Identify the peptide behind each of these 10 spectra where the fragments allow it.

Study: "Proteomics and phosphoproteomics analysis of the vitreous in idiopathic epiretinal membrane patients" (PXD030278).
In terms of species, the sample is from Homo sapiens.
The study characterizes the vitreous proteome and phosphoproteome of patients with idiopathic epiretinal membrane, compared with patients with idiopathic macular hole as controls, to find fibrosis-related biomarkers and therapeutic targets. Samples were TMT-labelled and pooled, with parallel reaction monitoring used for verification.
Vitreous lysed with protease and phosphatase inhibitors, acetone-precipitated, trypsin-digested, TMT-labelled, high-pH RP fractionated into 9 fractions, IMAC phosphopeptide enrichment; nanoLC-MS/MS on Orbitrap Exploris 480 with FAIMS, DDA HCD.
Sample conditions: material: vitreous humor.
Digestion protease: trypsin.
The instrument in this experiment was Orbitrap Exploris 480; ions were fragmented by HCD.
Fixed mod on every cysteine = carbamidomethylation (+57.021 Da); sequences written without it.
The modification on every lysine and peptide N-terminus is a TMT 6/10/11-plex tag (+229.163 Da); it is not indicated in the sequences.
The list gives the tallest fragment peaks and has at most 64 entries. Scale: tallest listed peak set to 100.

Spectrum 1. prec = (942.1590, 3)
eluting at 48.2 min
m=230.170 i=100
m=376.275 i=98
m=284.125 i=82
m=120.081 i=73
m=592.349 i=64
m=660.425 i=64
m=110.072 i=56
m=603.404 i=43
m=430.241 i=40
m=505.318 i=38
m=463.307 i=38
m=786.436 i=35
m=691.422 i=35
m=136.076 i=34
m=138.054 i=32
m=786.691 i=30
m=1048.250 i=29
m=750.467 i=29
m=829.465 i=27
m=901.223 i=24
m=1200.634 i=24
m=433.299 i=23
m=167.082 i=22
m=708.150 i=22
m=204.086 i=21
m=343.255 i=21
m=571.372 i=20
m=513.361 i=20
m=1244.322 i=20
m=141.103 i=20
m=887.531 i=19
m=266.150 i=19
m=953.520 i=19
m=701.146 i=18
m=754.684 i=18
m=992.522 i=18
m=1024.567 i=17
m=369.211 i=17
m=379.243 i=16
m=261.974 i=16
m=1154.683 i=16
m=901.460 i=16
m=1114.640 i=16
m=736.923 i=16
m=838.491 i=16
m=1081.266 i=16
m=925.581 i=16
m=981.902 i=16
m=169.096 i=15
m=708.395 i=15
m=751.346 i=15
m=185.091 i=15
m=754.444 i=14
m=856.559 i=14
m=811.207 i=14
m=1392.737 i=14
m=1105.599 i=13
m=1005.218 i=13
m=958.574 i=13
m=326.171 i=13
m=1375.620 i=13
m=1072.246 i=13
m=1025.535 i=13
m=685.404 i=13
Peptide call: IIDGGSGYLCEM(ox)EPVAHFGLGK (90%)
Labelled peaks:
m=230.170 i=100 <whole tag>
m=376.275 i=98 <y1>
m=284.125 i=82 <none>
m=120.081 i=73 <imm. F>
m=592.349 i=64 <none>
m=660.425 i=64 <none>
m=110.072 i=56 <imm. H>
m=603.404 i=43 <y4>
m=430.241 i=40 <none>
m=505.318 i=38 <none>
m=463.307 i=38 <none>
m=786.436 i=35 <none>
m=691.422 i=35 <none>
m=136.076 i=34 <imm. Y>
m=138.054 i=32 <none>
m=786.691 i=30 <none>
m=1048.250 i=29 <none>
m=750.467 i=29 <y5>
m=829.465 i=27 <b7>
m=901.223 i=24 <none>
m=1200.634 i=24 <none>
m=433.299 i=23 <y2>
m=167.082 i=22 <none>
m=708.150 i=22 <none>
m=204.086 i=21 <none>
m=343.255 i=21 <b1>
m=571.372 i=20 <b3>
m=513.361 i=20 <none>
m=1244.322 i=20 <none>
m=141.103 i=20 <none>
m=887.531 i=19 <y6>
m=266.150 i=19 <none>
m=953.520 i=19 <none>
m=701.146 i=18 <none>
m=754.684 i=18 <none>
m=992.522 i=18 <b8>
m=1024.567 i=17 <none>
m=369.211 i=17 <none>
m=379.243 i=16 <none>
m=261.974 i=16 <none>
m=1154.683 i=16 <y9>
m=901.460 i=16 <none>
m=1114.640 i=16 <none>
m=736.923 i=16 <none>
m=838.491 i=16 <none>
m=1081.266 i=16 <none>
m=925.581 i=16 <none>
m=981.902 i=16 <none>
m=169.096 i=15 <none>
m=708.395 i=15 <none>
m=751.346 i=15 <none>
m=185.091 i=15 <none>
m=754.444 i=14 <b6-H2O>
m=856.559 i=14 <none>
m=811.207 i=14 <none>
m=1392.737 i=14 <none>
m=1105.599 i=13 <b9>
m=1005.218 i=13 <none>
m=958.574 i=13 <y7>
m=326.171 i=13 <int. EPV>
m=1375.620 i=13 <none>
m=1072.246 i=13 <none>
m=1025.535 i=13 <none>
m=685.404 i=13 <b5>

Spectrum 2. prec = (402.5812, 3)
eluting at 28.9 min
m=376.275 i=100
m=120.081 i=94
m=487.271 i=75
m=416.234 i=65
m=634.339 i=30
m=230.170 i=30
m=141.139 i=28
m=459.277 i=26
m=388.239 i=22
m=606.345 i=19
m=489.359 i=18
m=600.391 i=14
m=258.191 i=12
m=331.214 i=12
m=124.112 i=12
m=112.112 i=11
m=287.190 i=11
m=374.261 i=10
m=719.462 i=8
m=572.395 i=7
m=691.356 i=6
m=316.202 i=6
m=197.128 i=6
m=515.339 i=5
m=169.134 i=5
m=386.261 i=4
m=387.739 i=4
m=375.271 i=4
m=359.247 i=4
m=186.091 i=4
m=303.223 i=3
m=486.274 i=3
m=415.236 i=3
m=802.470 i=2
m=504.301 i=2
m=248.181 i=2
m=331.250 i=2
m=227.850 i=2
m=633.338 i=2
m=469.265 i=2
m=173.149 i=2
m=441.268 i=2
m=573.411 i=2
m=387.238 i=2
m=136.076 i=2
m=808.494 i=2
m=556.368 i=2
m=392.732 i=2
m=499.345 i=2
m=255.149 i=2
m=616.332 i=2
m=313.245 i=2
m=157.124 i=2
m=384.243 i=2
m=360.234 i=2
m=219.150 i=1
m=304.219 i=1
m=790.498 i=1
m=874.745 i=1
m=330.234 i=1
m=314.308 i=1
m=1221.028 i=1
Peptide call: GEAVPFK (75%)
Labelled peaks:
m=376.275 i=100 <y1>
m=120.081 i=94 <imm. F>
m=487.271 i=75 <b3>
m=416.234 i=65 <b2>
m=634.339 i=30 <none>
m=230.170 i=30 <whole tag>
m=141.139 i=28 <none>
m=459.277 i=26 <a3>
m=388.239 i=22 <a2>
m=606.345 i=19 <none>
m=489.359 i=18 <none>
m=600.391 i=14 <none>
m=258.191 i=12 <none>
m=331.214 i=12 <none>
m=124.112 i=12 <none>
m=112.112 i=11 <none>
m=287.190 i=11 <b1>
m=374.261 i=10 <none>
m=719.462 i=8 <y4>
m=572.395 i=7 <none>
m=691.356 i=6 <none>
m=316.202 i=6 <none>
m=197.128 i=6 <int. VP>
m=515.339 i=5 <none>
m=169.134 i=5 <int. VP-CO>
m=386.261 i=4 <none>
m=387.739 i=4 <none>
m=375.271 i=4 <none>
m=359.247 i=4 <y1-NH3>
m=186.091 i=4 <none>
m=303.223 i=3 <none>
m=486.274 i=3 <none>
m=415.236 i=3 <int. AVPF>
m=802.470 i=2 <none>
m=504.301 i=2 <none>
m=248.181 i=2 <none>
m=331.250 i=2 <none>
m=227.850 i=2 <none>
m=633.338 i=2 <none>
m=469.265 i=2 <b3-H2O>
m=173.149 i=2 <none>
m=441.268 i=2 <none>
m=573.411 i=2 <none>
m=387.238 i=2 <y5-NH3++>
m=136.076 i=2 <none>
m=808.494 i=2 <none>
m=556.368 i=2 <none>
m=392.732 i=2 <none>
m=499.345 i=2 <none>
m=255.149 i=2 <none>
m=616.332 i=2 <none>
m=313.245 i=2 <none>
m=157.124 i=2 <none>
m=384.243 i=2 <none>
m=360.234 i=2 <y4++>
m=219.150 i=1 <none>
m=304.219 i=1 <none>
m=790.498 i=1 <y5>
m=874.745 i=1 <none>
m=330.234 i=1 <none>
m=314.308 i=1 <none>
m=1221.028 i=1 <none>

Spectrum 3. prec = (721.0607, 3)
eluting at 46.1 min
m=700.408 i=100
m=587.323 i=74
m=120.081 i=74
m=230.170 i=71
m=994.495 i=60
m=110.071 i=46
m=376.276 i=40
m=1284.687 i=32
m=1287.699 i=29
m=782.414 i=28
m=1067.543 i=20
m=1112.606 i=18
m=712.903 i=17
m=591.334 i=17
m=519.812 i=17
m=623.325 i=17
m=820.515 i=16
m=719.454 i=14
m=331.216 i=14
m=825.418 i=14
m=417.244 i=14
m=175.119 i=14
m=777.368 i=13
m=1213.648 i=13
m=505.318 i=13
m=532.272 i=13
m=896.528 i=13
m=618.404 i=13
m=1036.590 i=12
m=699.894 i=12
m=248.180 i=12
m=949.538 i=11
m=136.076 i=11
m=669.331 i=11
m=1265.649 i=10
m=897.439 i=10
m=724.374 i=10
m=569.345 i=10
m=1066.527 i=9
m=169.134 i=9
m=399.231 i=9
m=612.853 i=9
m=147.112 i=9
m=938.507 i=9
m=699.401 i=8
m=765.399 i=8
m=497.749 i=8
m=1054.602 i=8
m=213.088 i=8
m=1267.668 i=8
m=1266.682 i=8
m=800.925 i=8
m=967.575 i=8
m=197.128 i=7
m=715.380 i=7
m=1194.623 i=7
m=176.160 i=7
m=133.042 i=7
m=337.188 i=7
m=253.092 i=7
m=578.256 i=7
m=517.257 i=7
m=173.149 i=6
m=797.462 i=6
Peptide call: LEDIPVASLPDLHDIER (99%)
Labelled peaks:
m=700.408 i=100 <b4>
m=587.323 i=74 <b3>
m=120.081 i=74 <none>
m=230.170 i=71 <whole tag>
m=994.495 i=60 <y8>
m=110.071 i=46 <imm. H>
m=376.276 i=40 <none>
m=1284.687 i=32 <none>
m=1287.699 i=29 <none>
m=782.414 i=28 <y6>
m=1067.543 i=20 <none>
m=1112.606 i=18 <none>
m=712.903 i=17 <none>
m=591.334 i=17 <none>
m=519.812 i=17 <none>
m=623.325 i=17 <none>
m=820.515 i=16 <none>
m=719.454 i=14 <none>
m=331.216 i=14 <none>
m=825.418 i=14 <none>
m=417.244 i=14 <y3>
m=175.119 i=14 <y1>
m=777.368 i=13 <none>
m=1213.648 i=13 <none>
m=505.318 i=13 <none>
m=532.272 i=13 <y4>
m=896.528 i=13 <b6>
m=618.404 i=13 <none>
m=1036.590 i=12 <b8-H2O>
m=699.894 i=12 <none>
m=248.180 i=12 <none>
m=949.538 i=11 <none>
m=136.076 i=11 <none>
m=669.331 i=11 <y5>
m=1265.649 i=10 <y11>
m=897.439 i=10 <y7>
m=724.374 i=10 <none>
m=569.345 i=10 <none>
m=1066.527 i=9 <none>
m=169.134 i=9 <int. PV-CO>
m=399.231 i=9 <y3-H2O>
m=612.853 i=9 <none>
m=147.112 i=9 <none>
m=938.507 i=9 <none>
m=699.401 i=8 <none>
m=765.399 i=8 <none>
m=497.749 i=8 <y8++>
m=1054.602 i=8 <b8>
m=213.088 i=8 <int. PD>
m=1267.668 i=8 <none>
m=1266.682 i=8 <none>
m=800.925 i=8 <none>
m=967.575 i=8 <b7>
m=197.128 i=7 <int. PV>
m=715.380 i=7 <p-NH3+++>
m=1194.623 i=7 <none>
m=176.160 i=7 <none>
m=133.042 i=7 <none>
m=337.188 i=7 <none>
m=253.092 i=7 <int. HD>
m=578.256 i=7 <int. PDLHD>
m=517.257 i=7 <none>
m=173.149 i=6 <none>
m=797.462 i=6 <b5>

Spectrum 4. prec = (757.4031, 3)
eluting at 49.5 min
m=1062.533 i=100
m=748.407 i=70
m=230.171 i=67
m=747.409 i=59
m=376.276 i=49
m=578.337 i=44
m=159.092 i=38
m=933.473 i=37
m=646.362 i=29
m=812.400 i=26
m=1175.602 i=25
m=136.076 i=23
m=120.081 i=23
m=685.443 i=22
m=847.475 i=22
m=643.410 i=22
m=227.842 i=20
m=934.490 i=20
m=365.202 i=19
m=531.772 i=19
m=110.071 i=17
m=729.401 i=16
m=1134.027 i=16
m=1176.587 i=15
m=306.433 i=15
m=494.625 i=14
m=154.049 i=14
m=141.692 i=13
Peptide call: DSITTWEILAVSM(ox)SDK (99%)
Labelled peaks:
m=1062.533 i=100 <b7>
m=748.407 i=70 <y5-CH4SO>
m=230.171 i=67 <whole tag>
m=747.409 i=59 <b5>
m=376.276 i=49 <y1>
m=578.337 i=44 <y3>
m=159.092 i=38 <imm. W>
m=933.473 i=37 <b6>
m=646.362 i=29 <b4>
m=812.400 i=26 <y5>
m=1175.602 i=25 <b8>
m=136.076 i=23 <none>
m=120.081 i=23 <none>
m=685.443 i=22 <none>
m=847.475 i=22 <y6-CH4SO>
m=643.410 i=22 <none>
m=227.842 i=20 <none>
m=934.490 i=20 <none>
m=365.202 i=19 <none>
m=531.772 i=19 <none>
m=110.071 i=17 <none>
m=729.401 i=16 <b5-H2O>
m=1134.027 i=16 <none>
m=1176.587 i=15 <none>
m=306.433 i=15 <none>
m=494.625 i=14 <none>
m=154.049 i=14 <none>
m=141.692 i=13 <none>

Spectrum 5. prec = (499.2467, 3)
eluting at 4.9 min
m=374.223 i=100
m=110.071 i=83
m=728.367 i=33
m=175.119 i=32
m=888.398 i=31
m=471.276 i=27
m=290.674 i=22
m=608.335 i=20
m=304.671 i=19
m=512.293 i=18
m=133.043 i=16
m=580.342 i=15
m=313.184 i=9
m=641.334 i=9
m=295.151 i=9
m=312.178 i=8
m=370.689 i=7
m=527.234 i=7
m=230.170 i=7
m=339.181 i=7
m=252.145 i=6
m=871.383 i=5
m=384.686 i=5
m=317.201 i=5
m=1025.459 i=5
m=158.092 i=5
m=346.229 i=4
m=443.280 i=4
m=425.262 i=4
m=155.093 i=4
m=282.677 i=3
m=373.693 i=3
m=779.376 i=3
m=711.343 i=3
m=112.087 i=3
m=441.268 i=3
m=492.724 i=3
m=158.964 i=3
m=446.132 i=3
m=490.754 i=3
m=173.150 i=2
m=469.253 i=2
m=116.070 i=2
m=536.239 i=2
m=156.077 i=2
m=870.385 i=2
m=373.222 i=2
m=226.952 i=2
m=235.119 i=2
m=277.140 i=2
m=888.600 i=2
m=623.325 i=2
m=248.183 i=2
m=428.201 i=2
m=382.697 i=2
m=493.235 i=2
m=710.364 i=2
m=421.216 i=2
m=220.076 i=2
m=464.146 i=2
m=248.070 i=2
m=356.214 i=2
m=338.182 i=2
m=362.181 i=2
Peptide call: SGPHCSESIHR (99%)
Labelled peaks:
m=374.223 i=100 <b2>
m=110.071 i=83 <imm. H>
m=728.367 i=33 <y6>
m=175.119 i=32 <y1>
m=888.398 i=31 <y7>
m=471.276 i=27 <b3>
m=290.674 i=22 <none>
m=608.335 i=20 <b4>
m=304.671 i=19 <b4++>
m=512.293 i=18 <y4>
m=133.043 i=16 <imm. C(cam)>
m=580.342 i=15 <a4>
m=313.184 i=9 <none>
m=641.334 i=9 <y5>
m=295.151 i=9 <y2-NH3>
m=312.178 i=8 <y2>
m=370.689 i=7 <none>
m=527.234 i=7 <b8-H2O++>
m=230.170 i=7 <whole tag>
m=339.181 i=7 <none>
m=252.145 i=6 <none>
m=871.383 i=5 <none>
m=384.686 i=5 <b5++>
m=317.201 i=5 <b1>
m=1025.459 i=5 <y8>
m=158.092 i=5 <y1-NH3>
m=346.229 i=4 <a2>
m=443.280 i=4 <a3>
m=425.262 i=4 <y3>
m=155.093 i=4 <none>
m=282.677 i=3 <none>
m=373.693 i=3 <none>
m=779.376 i=3 <none>
m=711.343 i=3 <y6-NH3>
m=112.087 i=3 <imm. R-NH3>
m=441.268 i=3 <none>
m=492.724 i=3 <b7++>
m=158.964 i=3 <none>
m=446.132 i=3 <none>
m=490.754 i=3 <none>
m=173.150 i=2 <none>
m=469.253 i=2 <none>
m=116.070 i=2 <none>
m=536.239 i=2 <b8++>
m=156.077 i=2 <none>
m=870.385 i=2 <y7-H2O>
m=373.222 i=2 <none>
m=226.952 i=2 <none>
m=235.119 i=2 <int. PH>
m=277.140 i=2 <none>
m=888.600 i=2 <none>
m=623.325 i=2 <y5-H2O>
m=248.183 i=2 <none>
m=428.201 i=2 <b6++>
m=382.697 i=2 <none>
m=493.235 i=2 <none>
m=710.364 i=2 <y6-H2O>
m=421.216 i=2 <none>
m=220.076 i=2 <int. CS-CO>
m=464.146 i=2 <int. CSES>
m=248.070 i=2 <int. CS>
m=356.214 i=2 <b2-H2O>
m=338.182 i=2 <int. SIH>
m=362.181 i=2 <none>

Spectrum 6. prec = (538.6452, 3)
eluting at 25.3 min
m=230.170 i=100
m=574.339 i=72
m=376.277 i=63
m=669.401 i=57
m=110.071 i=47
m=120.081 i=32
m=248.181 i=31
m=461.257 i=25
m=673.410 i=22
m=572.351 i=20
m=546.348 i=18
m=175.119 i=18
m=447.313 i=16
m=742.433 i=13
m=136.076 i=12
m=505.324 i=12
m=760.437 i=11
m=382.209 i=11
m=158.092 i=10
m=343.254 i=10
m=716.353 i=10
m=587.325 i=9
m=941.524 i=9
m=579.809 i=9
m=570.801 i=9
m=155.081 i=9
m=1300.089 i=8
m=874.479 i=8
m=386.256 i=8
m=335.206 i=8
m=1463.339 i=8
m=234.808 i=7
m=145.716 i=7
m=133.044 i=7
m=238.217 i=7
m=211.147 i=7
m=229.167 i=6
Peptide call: SSGLVSNAPGVQIR (99%)
Labelled peaks:
m=230.170 i=100 <whole tag>
m=574.339 i=72 <b4>
m=376.277 i=63 <none>
m=669.401 i=57 <y6>
m=110.071 i=47 <none>
m=120.081 i=32 <none>
m=248.181 i=31 <none>
m=461.257 i=25 <b3>
m=673.410 i=22 <b5>
m=572.351 i=20 <y5>
m=546.348 i=18 <a4>
m=175.119 i=18 <y1>
m=447.313 i=16 <none>
m=742.433 i=13 <b6-H2O>
m=136.076 i=12 <none>
m=505.324 i=12 <none>
m=760.437 i=11 <b6>
m=382.209 i=11 <int. PGVQ>
m=158.092 i=10 <y1-NH3>
m=343.254 i=10 <none>
m=716.353 i=10 <none>
m=587.325 i=9 <none>
m=941.524 i=9 <y9>
m=579.809 i=9 <none>
m=570.801 i=9 <none>
m=155.081 i=9 <none>
m=1300.089 i=8 <none>
m=874.479 i=8 <b7>
m=386.256 i=8 <none>
m=335.206 i=8 <y6++>
m=1463.339 i=8 <none>
m=234.808 i=7 <none>
m=145.716 i=7 <none>
m=133.044 i=7 <none>
m=238.217 i=7 <none>
m=211.147 i=7 <none>
m=229.167 i=6 <none>

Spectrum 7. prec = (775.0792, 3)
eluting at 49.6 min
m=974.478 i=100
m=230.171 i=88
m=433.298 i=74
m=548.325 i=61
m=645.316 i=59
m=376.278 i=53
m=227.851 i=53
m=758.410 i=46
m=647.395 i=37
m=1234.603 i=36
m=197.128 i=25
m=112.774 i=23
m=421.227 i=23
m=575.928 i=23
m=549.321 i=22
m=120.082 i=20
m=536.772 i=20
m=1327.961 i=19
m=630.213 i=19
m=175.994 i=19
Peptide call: GDGWLTDPYVLTEVDGK (99%)
Labelled peaks:
m=974.478 i=100 <b7>
m=230.171 i=88 <whole tag>
m=433.298 i=74 <y2>
m=548.325 i=61 <y3>
m=645.316 i=59 <b4>
m=376.278 i=53 <y1>
m=227.851 i=53 <none>
m=758.410 i=46 <b5>
m=647.395 i=37 <y4>
m=1234.603 i=36 <b9>
m=197.128 i=25 <none>
m=112.774 i=23 <none>
m=421.227 i=23 <none>
m=575.928 i=23 <none>
m=549.321 i=22 <none>
m=120.082 i=20 <none>
m=536.772 i=20 <none>
m=1327.961 i=19 <none>
m=630.213 i=19 <none>
m=175.994 i=19 <none>

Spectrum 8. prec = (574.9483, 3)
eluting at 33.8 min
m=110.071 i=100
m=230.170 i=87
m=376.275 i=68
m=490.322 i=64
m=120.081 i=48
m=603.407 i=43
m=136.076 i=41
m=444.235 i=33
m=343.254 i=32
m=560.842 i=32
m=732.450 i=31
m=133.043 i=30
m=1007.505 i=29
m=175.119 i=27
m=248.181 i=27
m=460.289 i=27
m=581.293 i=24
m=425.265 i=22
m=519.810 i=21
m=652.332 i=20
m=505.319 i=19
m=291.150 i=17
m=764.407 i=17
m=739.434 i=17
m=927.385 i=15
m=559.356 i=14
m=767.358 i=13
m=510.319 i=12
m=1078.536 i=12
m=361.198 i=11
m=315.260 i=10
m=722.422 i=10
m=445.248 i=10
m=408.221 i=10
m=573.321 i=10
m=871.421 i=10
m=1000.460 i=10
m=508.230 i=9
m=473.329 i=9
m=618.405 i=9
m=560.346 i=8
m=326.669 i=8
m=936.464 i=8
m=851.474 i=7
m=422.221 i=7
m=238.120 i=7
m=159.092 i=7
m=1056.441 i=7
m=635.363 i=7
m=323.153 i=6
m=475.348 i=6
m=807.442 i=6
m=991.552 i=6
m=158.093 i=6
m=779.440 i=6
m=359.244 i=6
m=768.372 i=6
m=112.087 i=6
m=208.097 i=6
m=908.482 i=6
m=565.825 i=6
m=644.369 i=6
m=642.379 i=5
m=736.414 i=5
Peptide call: LFLECDAHM(ox)WR (99%)
Labelled peaks:
m=110.071 i=100 <imm. H>
m=230.170 i=87 <whole tag>
m=376.275 i=68 <none>
m=490.322 i=64 <b2>
m=120.081 i=48 <imm. F>
m=603.407 i=43 <b3>
m=136.076 i=41 <none>
m=444.235 i=33 <y3-CH4SO>
m=343.254 i=32 <b1>
m=560.842 i=32 <none>
m=732.450 i=31 <b4>
m=133.043 i=30 <imm. C(cam)>
m=1007.505 i=29 <b6>
m=175.119 i=27 <y1>
m=248.181 i=27 <none>
m=460.289 i=27 <none>
m=581.293 i=24 <y4-CH4SO>
m=425.265 i=22 <none>
m=519.810 i=21 <none>
m=652.332 i=20 <y5-CH4SO>
m=505.319 i=19 <none>
m=291.150 i=17 <y4-CH4SO++>
m=764.407 i=17 <none>
m=739.434 i=17 <none>
m=927.385 i=15 <y7-CH4SO>
m=559.356 i=14 <none>
m=767.358 i=13 <y6-CH4SO>
m=510.319 i=12 <none>
m=1078.536 i=12 <b7>
m=361.198 i=11 <y2>
m=315.260 i=10 <a1>
m=722.422 i=10 <none>
m=445.248 i=10 <none>
m=408.221 i=10 <none>
m=573.321 i=10 <none>
m=871.421 i=10 <none>
m=1000.460 i=10 <none>
m=508.230 i=9 <y3>
m=473.329 i=9 <none>
m=618.405 i=9 <none>
m=560.346 i=8 <none>
m=326.669 i=8 <none>
m=936.464 i=8 <none>
m=851.474 i=7 <none>
m=422.221 i=7 <none>
m=238.120 i=7 <none>
m=159.092 i=7 <imm. W>
m=1056.441 i=7 <none>
m=635.363 i=7 <none>
m=323.153 i=6 <y4++>
m=475.348 i=6 <none>
m=807.442 i=6 <none>
m=991.552 i=6 <none>
m=158.093 i=6 <y1-NH3>
m=779.440 i=6 <none>
m=359.244 i=6 <none>
m=768.372 i=6 <none>
m=112.087 i=6 <imm. R-NH3>
m=208.097 i=6 <none>
m=908.482 i=6 <none>
m=565.825 i=6 <none>
m=644.369 i=6 <none>
m=642.379 i=5 <none>
m=736.414 i=5 <none>

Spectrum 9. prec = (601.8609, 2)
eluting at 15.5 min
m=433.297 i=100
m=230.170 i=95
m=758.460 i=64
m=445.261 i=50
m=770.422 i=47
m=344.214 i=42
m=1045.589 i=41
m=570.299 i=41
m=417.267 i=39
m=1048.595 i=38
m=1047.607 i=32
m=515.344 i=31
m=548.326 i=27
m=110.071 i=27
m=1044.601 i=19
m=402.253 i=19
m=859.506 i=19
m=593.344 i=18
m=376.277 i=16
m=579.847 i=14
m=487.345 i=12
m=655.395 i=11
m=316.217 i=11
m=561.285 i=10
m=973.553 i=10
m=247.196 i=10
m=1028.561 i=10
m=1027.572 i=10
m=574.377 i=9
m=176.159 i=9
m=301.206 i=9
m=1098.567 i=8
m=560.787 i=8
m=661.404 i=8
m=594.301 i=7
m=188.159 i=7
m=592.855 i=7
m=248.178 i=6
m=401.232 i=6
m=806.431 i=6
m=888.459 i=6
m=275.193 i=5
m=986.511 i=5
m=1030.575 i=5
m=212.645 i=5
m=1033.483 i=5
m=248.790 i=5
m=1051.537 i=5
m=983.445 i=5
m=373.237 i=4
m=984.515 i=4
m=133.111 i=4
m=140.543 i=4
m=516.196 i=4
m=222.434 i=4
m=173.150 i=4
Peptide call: NTPIDGK (99%)
Labelled peaks:
m=433.297 i=100 <y2>
m=230.170 i=95 <whole tag>
m=758.460 i=64 <y5>
m=445.261 i=50 <b2>
m=770.422 i=47 <b5>
m=344.214 i=42 <b1>
m=1045.589 i=41 <none>
m=570.299 i=41 <none>
m=417.267 i=39 <a2>
m=1048.595 i=38 <none>
m=1047.607 i=32 <none>
m=515.344 i=31 <none>
m=548.326 i=27 <y3>
m=110.071 i=27 <none>
m=1044.601 i=19 <none>
m=402.253 i=19 <none>
m=859.506 i=19 <y6>
m=593.344 i=18 <p-NH3++>
m=376.277 i=16 <y1>
m=579.847 i=14 <none>
m=487.345 i=12 <none>
m=655.395 i=11 <b4>
m=316.217 i=11 <a1>
m=561.285 i=10 <none>
m=973.553 i=10 <none>
m=247.196 i=10 <none>
m=1028.561 i=10 <none>
m=1027.572 i=10 <none>
m=574.377 i=9 <none>
m=176.159 i=9 <none>
m=301.206 i=9 <none>
m=1098.567 i=8 <none>
m=560.787 i=8 <none>
m=661.404 i=8 <y4>
m=594.301 i=7 <none>
m=188.159 i=7 <none>
m=592.855 i=7 <p-H2O++>
m=248.178 i=6 <none>
m=401.232 i=6 <none>
m=806.431 i=6 <none>
m=888.459 i=6 <none>
m=275.193 i=5 <none>
m=986.511 i=5 <none>
m=1030.575 i=5 <none>
m=212.645 i=5 <none>
m=1033.483 i=5 <none>
m=248.790 i=5 <none>
m=1051.537 i=5 <none>
m=983.445 i=5 <none>
m=373.237 i=4 <none>
m=984.515 i=4 <none>
m=133.111 i=4 <none>
m=140.543 i=4 <none>
m=516.196 i=4 <none>
m=222.434 i=4 <none>
m=173.150 i=4 <none>

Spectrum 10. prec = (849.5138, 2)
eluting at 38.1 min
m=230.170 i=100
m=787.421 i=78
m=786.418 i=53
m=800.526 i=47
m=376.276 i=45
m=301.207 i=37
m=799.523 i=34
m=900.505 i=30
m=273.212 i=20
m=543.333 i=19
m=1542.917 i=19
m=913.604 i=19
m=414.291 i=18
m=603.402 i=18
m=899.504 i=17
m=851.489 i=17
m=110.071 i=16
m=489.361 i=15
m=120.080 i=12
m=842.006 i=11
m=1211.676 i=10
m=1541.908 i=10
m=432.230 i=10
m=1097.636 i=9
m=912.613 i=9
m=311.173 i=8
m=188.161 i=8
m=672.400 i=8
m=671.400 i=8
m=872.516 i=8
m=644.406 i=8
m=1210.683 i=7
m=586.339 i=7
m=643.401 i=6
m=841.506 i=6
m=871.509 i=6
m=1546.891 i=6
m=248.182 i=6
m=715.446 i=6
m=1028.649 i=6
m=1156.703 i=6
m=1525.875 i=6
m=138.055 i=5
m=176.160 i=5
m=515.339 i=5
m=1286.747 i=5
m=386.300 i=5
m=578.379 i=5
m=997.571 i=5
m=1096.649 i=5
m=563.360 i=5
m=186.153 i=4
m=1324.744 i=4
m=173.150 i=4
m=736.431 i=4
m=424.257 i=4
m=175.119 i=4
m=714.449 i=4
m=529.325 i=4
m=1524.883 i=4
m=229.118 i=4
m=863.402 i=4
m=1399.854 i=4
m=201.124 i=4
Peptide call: ALEQDLPVNIK (99%)
Labelled peaks:
m=230.170 i=100 <whole tag>
m=787.421 i=78 <none>
m=786.418 i=53 <b5>
m=800.526 i=47 <none>
m=376.276 i=45 <y1>
m=301.207 i=37 <b1>
m=799.523 i=34 <y5>
m=900.505 i=30 <none>
m=273.212 i=20 <a1>
m=543.333 i=19 <b3>
m=1542.917 i=19 <none>
m=913.604 i=19 <none>
m=414.291 i=18 <b2>
m=603.402 i=18 <y3>
m=899.504 i=17 <b6>
m=851.489 i=17 <none>
m=110.071 i=16 <none>
m=489.361 i=15 <y2>
m=120.080 i=12 <none>
m=842.006 i=11 <none>
m=1211.676 i=10 <none>
m=1541.908 i=10 <none>
m=432.230 i=10 <none>
m=1097.636 i=9 <none>
m=912.613 i=9 <y6>
m=311.173 i=8 <int. PVN>
m=188.161 i=8 <none>
m=672.400 i=8 <none>
m=671.400 i=8 <none>
m=872.516 i=8 <none>
m=644.406 i=8 <none>
m=1210.683 i=7 <none>
m=586.339 i=7 <none>
m=643.401 i=6 <none>
m=841.506 i=6 <none>
m=871.509 i=6 <a6>
m=1546.891 i=6 <none>
m=248.182 i=6 <none>
m=715.446 i=6 <none>
m=1028.649 i=6 <none>
m=1156.703 i=6 <none>
m=1525.875 i=6 <none>
m=138.055 i=5 <none>
m=176.160 i=5 <none>
m=515.339 i=5 <a3>
m=1286.747 i=5 <none>
m=386.300 i=5 <a2>
m=578.379 i=5 <none>
m=997.571 i=5 <none>
m=1096.649 i=5 <none>
m=563.360 i=5 <none>
m=186.153 i=4 <none>
m=1324.744 i=4 <none>
m=173.150 i=4 <none>
m=736.431 i=4 <none>
m=424.257 i=4 <int. LPVN>
m=175.119 i=4 <none>
m=714.449 i=4 <none>
m=529.325 i=4 <none>
m=1524.883 i=4 <none>
m=229.118 i=4 <none>
m=863.402 i=4 <none>
m=1399.854 i=4 <none>
m=201.124 i=4 <none>